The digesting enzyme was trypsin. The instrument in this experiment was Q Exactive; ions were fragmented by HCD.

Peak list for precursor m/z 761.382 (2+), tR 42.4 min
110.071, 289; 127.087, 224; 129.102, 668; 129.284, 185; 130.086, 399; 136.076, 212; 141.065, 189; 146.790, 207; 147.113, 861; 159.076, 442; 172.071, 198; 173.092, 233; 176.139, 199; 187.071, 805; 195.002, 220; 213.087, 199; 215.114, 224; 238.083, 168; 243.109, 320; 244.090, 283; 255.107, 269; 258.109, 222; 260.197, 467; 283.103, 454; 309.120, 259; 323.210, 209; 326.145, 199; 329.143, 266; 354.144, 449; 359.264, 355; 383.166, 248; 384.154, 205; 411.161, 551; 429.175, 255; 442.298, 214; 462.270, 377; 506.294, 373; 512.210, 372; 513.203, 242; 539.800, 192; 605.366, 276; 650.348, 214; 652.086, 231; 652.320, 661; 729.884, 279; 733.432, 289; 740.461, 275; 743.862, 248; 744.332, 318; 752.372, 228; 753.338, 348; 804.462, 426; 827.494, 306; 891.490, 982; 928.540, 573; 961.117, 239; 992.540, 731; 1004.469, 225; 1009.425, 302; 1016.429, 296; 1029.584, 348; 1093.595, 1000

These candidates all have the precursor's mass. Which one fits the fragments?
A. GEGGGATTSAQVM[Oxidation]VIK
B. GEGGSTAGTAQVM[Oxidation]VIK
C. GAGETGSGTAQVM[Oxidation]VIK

A, GEGGGATTSAQVM[Oxidation]VIK.

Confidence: confident
Explained peaks: 1093.595 is y10 | 891.490 is y8 | 147.113 is y1 | 187.071 is b2 | 992.540 is y9 | 129.102 is y1-H2O | 928.540 is y9-CH4SO | 411.161 is b6-H2O | 260.197 is y2 | 283.103 is b4-H2O | 159.076 is a2 | 804.462 is y7 | 130.086 is y1-NH3 | 506.294 is y4 | 512.210 is b7-H2O | 359.264 is y3 | 1029.584 is y10-CH4SO | 243.109 is internal GGGA | 827.494 is y8-CH4SO | 733.432 is y6 | 244.090 is b3 | 605.366 is y5 | 740.461 is y7-CH4SO | 429.175 is b6 | 173.092 is internal AT | 752.372 is precursor-H2O^2 | 442.298 is y4-CH4SO | 172.071 is internal GGG